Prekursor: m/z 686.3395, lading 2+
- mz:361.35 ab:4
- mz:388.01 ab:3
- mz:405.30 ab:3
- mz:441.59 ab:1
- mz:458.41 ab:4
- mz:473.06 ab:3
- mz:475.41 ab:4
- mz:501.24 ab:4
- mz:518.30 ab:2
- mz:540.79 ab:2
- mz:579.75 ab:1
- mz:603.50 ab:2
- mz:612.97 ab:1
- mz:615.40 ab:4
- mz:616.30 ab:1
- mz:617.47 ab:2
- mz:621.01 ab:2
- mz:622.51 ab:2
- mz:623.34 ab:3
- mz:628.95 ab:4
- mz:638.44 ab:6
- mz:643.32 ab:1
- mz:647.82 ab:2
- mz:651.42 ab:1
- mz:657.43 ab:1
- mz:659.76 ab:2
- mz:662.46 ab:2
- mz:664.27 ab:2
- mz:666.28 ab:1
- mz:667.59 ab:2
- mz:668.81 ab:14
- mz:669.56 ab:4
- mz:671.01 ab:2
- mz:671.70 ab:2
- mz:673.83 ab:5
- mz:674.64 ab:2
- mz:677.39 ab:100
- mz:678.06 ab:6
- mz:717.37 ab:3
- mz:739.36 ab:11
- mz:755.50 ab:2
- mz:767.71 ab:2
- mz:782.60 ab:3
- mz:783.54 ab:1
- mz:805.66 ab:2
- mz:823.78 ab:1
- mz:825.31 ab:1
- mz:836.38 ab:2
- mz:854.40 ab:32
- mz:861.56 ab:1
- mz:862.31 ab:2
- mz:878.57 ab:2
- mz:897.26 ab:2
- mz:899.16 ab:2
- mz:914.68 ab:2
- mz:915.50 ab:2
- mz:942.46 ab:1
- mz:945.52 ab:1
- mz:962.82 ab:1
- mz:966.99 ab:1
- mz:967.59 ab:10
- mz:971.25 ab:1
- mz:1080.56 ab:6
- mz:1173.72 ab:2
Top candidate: QYLIDTYNWR - near certain, 99%
Modified residues: none
Formula: C64H90N16O18
Share of listed intensity explained: 64%
Bonds covered: 8 of 9
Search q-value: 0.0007
Measured neutral mass: 1370.664 Da
Order not shown by the fragments: W9-R10
Matched peaks: y2 361.35, b3 405.30, y3-17 458.41, y3 475.41, b4-17 501.24, b5-18 615.40, y9(2+) 622.51, y4 638.44, p-18(2+) 677.39, b6-17 717.37, y5 739.36, y6-18 836.38, y6 854.40, y7 967.59, y8 1080.56

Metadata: Species in the dataset: Bathymodiolus thermophilus and Bathymodiolus azoricus. Conditions of this sample: material: gill tissue. Protein digestion was performed with trypsin. Fragments were measured at unit resolution, so match them within 0.5 m/z.